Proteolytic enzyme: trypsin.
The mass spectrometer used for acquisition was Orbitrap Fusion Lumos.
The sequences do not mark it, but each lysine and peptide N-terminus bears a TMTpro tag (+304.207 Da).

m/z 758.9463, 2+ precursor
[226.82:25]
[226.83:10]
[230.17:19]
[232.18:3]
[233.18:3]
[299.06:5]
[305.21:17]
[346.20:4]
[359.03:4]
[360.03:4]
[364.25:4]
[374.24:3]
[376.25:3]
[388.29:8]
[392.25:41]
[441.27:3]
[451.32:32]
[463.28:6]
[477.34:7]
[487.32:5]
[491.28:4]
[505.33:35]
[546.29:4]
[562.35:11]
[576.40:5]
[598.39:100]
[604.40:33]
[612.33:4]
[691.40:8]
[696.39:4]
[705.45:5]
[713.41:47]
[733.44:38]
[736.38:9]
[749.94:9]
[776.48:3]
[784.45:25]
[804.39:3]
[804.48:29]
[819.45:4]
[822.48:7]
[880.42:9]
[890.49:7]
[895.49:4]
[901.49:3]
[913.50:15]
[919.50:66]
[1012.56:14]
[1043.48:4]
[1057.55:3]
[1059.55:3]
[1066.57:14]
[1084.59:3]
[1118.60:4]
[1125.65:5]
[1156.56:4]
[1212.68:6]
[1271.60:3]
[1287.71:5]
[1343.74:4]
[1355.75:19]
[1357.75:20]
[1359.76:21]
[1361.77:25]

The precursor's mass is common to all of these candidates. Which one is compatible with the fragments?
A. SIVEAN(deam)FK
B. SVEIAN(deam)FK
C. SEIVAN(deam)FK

Answer: A (SIVEAN(deam)FK).

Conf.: 0.99
Identified fragments: 451.32 = y1, 598.39 = y2, 713.41 = y3, 784.45 = y4, 913.50 = y5, 1012.56 = y6, 1125.65 = y7, 392.25 = b1, 505.33 = b2, 604.40 = b3, 733.44 = b4, 804.48 = b5, 919.50 = b6, 1066.57 = b7, 696.39 = y3-NH3, 895.49 = y5-H2O, 487.32 = b2-H2O, 901.49 = b6-H2O, 364.25 = a1, 477.34 = a2, 576.40 = a3, 705.45 = a4, 776.48 = a5, 749.94 = p-H2O++, 305.21 = whole tag